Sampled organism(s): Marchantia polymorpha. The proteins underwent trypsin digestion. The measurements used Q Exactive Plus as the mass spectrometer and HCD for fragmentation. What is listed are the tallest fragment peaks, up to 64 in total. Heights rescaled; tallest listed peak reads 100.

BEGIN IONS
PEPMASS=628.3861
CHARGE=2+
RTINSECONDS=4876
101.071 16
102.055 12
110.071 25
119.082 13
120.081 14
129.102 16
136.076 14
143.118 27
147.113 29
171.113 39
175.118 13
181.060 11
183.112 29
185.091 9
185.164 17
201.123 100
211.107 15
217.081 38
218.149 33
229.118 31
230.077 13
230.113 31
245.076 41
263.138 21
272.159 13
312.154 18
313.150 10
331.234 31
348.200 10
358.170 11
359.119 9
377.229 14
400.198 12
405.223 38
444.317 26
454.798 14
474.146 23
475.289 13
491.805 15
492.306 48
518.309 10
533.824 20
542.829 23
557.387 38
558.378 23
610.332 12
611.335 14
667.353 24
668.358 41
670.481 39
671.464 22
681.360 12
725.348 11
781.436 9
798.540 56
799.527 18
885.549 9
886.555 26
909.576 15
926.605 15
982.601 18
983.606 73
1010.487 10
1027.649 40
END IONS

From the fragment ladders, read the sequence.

The precursor m/z of 628.3861 at charge 2+ translates to a neutral mass of 1254.758 Da.

y series read C-terminus first; origin at water plus a proton (19.018):
y1 147.113: +128.095 = K
y2 218.149: +71.036 = A
y3 331.234: +113.085 = L/I
y4 444.317: +113.083 = L/I
y6 670.481: +226.164 = a mass that would fit L/I + L/I
y7 798.540: +128.059 = Q
y8 926.605: +128.065 = Q
y9 1027.649: +101.044 = T
Gap from the last y ion to MH+: 228.12 = a gap that fits D + L/I, or E + V (order open)

Result: <gap 228.12>TQQ<gap 226.164>LLAK, incomplete where a mass is shown. Read L as L or I.

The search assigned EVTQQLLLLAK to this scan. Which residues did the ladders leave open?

Gap 228.12 -> EV (228.111)
Gap 226.164 -> LL (226.168)
The whole peptide comes to 1254.755 Da, against 1254.758 measured.

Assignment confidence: confident, 99%
Labelled peaks:
y1: 147.113
y2: 218.149
y3: 331.234
y4: 444.317
y6: 670.481
y7: 798.540
y8: 926.605
y9: 1027.649
b2: 229.118
y1-H2O: 129.102
y8-NH3: 909.576
b2-H2O: 211.107
b3-H2O: 312.154
b6-H2O: 681.360
a1: 102.055
a2: 201.123
internal TQQ: 358.170
immonium Q: 101.071